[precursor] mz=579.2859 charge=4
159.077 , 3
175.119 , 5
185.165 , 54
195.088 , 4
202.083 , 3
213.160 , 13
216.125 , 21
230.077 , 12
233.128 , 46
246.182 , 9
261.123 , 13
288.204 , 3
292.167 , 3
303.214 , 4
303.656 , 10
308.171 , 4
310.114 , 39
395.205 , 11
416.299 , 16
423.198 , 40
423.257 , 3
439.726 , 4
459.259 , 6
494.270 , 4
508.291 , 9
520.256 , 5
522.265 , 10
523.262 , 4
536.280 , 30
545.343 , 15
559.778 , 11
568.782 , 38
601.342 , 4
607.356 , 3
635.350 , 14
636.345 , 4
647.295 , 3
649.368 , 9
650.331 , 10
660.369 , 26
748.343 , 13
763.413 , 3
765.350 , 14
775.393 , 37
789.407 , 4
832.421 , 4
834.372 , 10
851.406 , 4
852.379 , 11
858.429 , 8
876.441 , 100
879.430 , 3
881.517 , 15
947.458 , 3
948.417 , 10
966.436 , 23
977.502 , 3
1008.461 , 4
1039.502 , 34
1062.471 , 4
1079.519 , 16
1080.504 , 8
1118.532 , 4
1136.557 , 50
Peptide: VLDGHIINDSNPYTDDEIRK, probability 0.99
Elemental formula: C99H156N28O36 | Calculated monoisotopic mass: 2313.1237 Da | Precursor mass error: -4.0 ppm | Explained intensity: 66% | Bond coverage: 12 of 19 | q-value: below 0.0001 | Measured neutral mass: 2313.114 Da | Stretches of unproven order: V1-L2, D3-H5, I7-D9, S10-N11, R19-K20
Peak assignments: {"y2 +RK": 303.214, "y3 +I": 416.299, "y4 +E": 545.343, "y5 +D": 660.369, "y6 +D": 775.393, "y7 +T": 876.441, "y8 +Y": 1039.502, "y8++": 520.256, "y9 +P": 1136.557, "y9++": 568.782, "b2 +VL": 213.160, "b5 +DGH": 522.265, "b6 +I": 635.350, "b9 +IND": 977.502, "y7-H2O": 858.429, "y9-H2O++": 559.778, "a2": 185.165, "a5": 494.270, "a6": 607.356, "int. GH": 195.088, "int. SN": 202.083, "int. ND": 230.077, "int. PY-CO": 233.128, "int. PY": 261.123, "int. GHI": 308.171, "int. DGH": 310.114, "int. LDGH": 423.198}

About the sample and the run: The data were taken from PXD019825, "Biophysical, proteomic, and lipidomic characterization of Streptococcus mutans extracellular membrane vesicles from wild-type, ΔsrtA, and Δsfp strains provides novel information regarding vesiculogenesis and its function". The sample was sourced from Streptococcus mutans serotype C. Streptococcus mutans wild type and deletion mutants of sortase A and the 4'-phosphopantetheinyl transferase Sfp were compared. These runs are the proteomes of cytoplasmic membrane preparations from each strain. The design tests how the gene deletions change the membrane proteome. Bligh and Dyer protein extraction, trypsin/Lys-C digestion, nanoLC on C18 with a 260 min gradient, Q Exactive HF Orbitrap, label-free, data-dependent acquisition. The sample: material: cytoplasmic membrane; medium: Terleckyj defined medium; genotype: wild type. The proteins were cleaved with trypsin. MS instrument: Q Exactive HF.